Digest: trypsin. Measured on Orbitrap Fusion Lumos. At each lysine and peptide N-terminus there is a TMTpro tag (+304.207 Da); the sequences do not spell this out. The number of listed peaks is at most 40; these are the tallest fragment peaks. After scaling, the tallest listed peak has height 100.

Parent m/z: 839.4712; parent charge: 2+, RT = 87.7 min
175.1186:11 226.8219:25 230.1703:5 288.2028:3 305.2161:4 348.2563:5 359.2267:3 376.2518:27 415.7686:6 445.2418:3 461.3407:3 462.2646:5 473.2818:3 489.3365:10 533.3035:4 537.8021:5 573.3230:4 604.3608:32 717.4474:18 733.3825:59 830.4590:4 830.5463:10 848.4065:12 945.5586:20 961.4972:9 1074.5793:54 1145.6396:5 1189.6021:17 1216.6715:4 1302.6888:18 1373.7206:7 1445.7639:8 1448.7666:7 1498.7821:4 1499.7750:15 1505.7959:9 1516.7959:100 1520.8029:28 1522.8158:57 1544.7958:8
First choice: AIDLIDEAASSIR, 99%
Mods: only the fixed ones; Molecular formula: C66[13C]7H125N17[15N]2O25; Share of listed intensity explained: 43%; Backbone bonds with an ion: 10 of 12; Precursor neutral mass: 1676.928 Da; Order taken from the database: E7-A8
Ions assigned:
ion	m/z
y1	175.1186
y2	288.2028
cleaved tag	305.2161
a1	348.2563
b1	376.2518
y4-NH3	445.2418
a2	461.3407
y4	462.2646
b2	489.3365
y5	533.3035
b3	604.3608
b4	717.4474
y7	733.3825
p-H2O^2+	830.4590
y8	848.4065
b6	945.5586
y9	961.4972
b8	1145.6396
y11	1189.6021
b9	1216.6715
y12	1302.6888